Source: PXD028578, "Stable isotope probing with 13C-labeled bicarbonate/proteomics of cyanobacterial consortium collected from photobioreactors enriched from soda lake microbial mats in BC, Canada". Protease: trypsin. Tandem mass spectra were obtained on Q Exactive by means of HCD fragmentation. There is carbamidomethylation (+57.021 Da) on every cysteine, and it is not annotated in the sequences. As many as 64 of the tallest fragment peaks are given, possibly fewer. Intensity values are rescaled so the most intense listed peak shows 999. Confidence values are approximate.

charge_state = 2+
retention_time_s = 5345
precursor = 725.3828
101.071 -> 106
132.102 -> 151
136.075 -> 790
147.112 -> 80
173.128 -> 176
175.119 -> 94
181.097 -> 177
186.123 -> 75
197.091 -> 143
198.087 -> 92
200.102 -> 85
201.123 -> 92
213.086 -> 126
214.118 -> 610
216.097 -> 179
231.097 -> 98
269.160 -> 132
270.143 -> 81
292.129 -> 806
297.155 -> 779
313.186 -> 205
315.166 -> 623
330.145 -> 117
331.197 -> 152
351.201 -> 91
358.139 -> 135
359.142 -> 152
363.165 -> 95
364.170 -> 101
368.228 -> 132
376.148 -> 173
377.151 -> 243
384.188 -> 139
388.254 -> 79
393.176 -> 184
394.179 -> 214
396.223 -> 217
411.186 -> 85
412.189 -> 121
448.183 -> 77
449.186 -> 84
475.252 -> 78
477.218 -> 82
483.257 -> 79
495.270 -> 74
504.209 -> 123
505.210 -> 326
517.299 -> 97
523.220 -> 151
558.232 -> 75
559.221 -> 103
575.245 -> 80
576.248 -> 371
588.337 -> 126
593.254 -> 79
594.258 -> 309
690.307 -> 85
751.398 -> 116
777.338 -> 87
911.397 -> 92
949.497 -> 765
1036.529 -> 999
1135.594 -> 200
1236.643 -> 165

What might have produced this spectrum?
VNTVSPTYAEQIK (near certain, 99%)

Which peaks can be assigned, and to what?
101.071 [Imm-Q], 136.075 [Imm-Y], 147.112 [y1], 173.128 [int TV-CO], 186.123 [a2], 197.091 [b2-NH3], 198.087 [int NT-H2O], 201.123 [int TV], 214.118 [b2], 216.097 [int NT], 297.155 [b3-H2O], 315.166 [b3], 388.254 [y3], 396.223 [b4-H2O], 475.252 [y8++], 483.257 [b5-H2O], 517.299 [y4], 588.337 [y5], 690.307 [int PTYAEQ], 751.398 [y6], 949.497 [y8], 1036.529 [y9], 1135.594 [y10], 1236.643 [y11]

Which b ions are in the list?
b2 and b3.

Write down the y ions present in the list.
y1, y3, y4, y5, y6, y8, y9, y10 and y11.